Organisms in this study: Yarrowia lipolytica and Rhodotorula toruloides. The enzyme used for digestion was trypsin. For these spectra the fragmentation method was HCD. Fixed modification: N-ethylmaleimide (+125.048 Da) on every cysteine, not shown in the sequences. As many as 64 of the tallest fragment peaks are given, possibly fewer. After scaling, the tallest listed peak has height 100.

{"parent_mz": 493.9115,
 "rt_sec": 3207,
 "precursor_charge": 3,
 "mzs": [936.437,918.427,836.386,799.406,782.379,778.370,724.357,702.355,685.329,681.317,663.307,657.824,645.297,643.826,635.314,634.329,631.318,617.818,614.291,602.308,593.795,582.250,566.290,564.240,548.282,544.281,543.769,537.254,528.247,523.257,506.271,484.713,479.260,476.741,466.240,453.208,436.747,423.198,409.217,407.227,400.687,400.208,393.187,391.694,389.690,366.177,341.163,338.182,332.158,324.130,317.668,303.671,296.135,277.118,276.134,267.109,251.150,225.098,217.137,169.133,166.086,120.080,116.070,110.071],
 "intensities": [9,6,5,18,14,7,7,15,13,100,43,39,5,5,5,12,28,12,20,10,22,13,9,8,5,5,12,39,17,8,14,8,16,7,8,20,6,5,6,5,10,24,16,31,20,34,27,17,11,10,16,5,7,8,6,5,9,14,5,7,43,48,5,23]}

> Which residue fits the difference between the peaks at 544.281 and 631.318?
A difference of 87.037 is observed; it matches serine (S), residue mass 87.032.

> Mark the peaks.
166.086,y1
407.227,y3
544.281,y4
631.318,y5
702.355,y6
799.406,y7
400.208,y7(2+)
366.177,b3
479.260,b4
566.290,b5
681.317,b6
341.163,b6(2+)
778.370,b7
389.690,b7(2+)
936.437,b9
537.254,b10(2+)
593.795,b11(2+)
657.824,b12(2+)
276.134,y2-H2O
277.118,y2-NH3
614.291,y5-NH3
685.329,y6-NH3
782.379,y7-NH3
391.694,y7-NH3(2+)
548.282,b5-H2O
663.307,b6-H2O
332.158,b6-H2O(2+)
918.427,b9-H2O
528.247,b10-H2O(2+)
338.182,a3
225.098,internal SH
251.150,internal HL
267.109,internal EH
296.135,internal ASH
393.187,internal PASH
409.217,internal ASHI
453.208,internal HLSD
466.240,internal SHIQ
506.271,internal PASHI
634.329,internal PASHIQ
110.071,immonium H
120.080,immonium F

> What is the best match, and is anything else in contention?
VEHLSDPASHIQF
Probability: 99%
Alternative assignments: none found

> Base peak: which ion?
The ion b6 accounts for m/z 681.317: the first 6 residues (VEHLSD), charge 1+.

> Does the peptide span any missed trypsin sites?
Missed cleavages: none.

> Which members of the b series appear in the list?
b3, b4, b5, b6, b7, b9, b10, b11 and b12.

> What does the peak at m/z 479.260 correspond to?
m/z 479.260 = b4; the first 4 residues (VEHL), charge 1+.